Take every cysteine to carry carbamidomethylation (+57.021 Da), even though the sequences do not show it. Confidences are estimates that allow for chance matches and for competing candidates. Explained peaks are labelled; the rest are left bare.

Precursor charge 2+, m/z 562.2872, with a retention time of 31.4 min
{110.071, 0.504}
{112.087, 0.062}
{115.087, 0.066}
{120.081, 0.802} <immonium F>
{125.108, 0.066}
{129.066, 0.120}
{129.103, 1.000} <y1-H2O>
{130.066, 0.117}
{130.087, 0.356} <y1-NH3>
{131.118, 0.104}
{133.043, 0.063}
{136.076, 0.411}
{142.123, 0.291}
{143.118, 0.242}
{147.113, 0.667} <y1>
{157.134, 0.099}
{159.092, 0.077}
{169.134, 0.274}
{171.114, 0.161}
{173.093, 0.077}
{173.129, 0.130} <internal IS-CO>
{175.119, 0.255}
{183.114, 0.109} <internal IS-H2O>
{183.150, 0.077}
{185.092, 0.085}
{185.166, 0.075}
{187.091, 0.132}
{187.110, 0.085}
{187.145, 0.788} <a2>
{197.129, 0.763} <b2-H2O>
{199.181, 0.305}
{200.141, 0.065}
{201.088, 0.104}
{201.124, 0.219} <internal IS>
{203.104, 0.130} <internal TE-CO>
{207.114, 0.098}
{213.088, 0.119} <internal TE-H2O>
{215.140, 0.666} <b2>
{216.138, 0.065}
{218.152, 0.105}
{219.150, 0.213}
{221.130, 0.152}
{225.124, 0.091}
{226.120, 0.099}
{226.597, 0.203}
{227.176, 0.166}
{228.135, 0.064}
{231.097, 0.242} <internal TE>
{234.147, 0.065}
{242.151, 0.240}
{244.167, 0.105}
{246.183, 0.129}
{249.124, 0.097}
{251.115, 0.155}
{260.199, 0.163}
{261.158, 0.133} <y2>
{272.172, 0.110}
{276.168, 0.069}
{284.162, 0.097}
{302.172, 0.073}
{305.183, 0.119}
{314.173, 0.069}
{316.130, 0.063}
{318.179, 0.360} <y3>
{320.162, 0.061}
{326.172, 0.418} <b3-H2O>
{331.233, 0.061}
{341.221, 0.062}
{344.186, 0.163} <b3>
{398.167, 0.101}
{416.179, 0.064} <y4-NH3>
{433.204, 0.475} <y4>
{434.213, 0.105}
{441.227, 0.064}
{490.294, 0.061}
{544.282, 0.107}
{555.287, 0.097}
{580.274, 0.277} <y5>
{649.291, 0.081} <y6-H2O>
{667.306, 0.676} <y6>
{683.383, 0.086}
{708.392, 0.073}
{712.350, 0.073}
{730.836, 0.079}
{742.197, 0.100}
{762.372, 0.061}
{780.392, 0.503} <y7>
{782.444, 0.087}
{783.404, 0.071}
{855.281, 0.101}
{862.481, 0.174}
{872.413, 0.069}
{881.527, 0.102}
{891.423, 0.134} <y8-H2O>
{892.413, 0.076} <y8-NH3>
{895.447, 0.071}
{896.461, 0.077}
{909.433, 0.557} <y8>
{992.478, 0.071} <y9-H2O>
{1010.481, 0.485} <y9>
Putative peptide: ITEISFN[Deamidated]GNK
Assignment confidence: 99%
Not ruled out: none found
Mods: deamidation on N7 | Elemental formula: C49H78N12O18 | Theoretical neutral mass: 1122.5557 Da | Error: +3.7 ppm | Share of listed intensity explained: 55% | Precursor neutral mass: 1122.560 Da

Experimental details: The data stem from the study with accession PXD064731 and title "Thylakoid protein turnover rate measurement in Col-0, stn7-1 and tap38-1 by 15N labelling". Sample species: Arabidopsis thaliana. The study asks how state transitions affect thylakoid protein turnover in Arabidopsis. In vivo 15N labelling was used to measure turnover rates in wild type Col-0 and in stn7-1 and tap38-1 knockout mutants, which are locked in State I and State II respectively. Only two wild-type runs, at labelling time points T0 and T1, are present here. Digestion enzyme: trypsin. Recorded with HCD fragmentation (instrument: Orbitrap Exploris 240).